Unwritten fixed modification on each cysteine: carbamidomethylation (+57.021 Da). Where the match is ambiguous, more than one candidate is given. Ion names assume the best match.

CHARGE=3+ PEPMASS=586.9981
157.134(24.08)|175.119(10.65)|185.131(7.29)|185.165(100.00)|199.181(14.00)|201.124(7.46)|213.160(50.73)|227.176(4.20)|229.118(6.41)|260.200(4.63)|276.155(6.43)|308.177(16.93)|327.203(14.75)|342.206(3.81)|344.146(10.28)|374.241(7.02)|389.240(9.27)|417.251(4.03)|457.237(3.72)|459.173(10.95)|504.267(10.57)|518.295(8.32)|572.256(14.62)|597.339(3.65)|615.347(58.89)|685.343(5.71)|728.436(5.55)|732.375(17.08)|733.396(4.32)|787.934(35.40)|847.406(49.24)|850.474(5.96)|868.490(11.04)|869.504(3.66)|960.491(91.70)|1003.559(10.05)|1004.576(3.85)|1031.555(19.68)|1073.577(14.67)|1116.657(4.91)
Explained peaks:
  615.347 y5+
  787.934 y13++
  157.134 a2+
  1031.555 b9+
  308.177 y5++
  868.490 b8+
  175.119 y1+
  1003.559 a9+
  518.295 y4+
  185.131 b2+
  850.474 b8-H2O+
  728.436 y6+
  417.251 y3+
  597.339 y5-H2O+
Match: ALSERPLTYLPTIER (prob. 0.99)
Calculated monoisotopic mass: 1757.9676 Da | Precursor error: +2.8 ppm | Share of listed intensity explained: 32% | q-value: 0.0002 | Precursor neutral mass: 1757.972 Da | Order taken from the database: A1-L2, S3-T8, I13-E14
Likely also present: VLLDDIDIEK [z=2] - b2+ 213.160, y2+ 276.155, y3+ 389.240, y4+ 504.267, y6+ 732.375, y7+ 847.406, y8+ 960.491, y9+ 1073.577

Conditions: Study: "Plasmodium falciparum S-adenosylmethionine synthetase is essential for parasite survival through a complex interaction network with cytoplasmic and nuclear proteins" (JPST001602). Protease used: trypsin. The fragmentation method was HCD.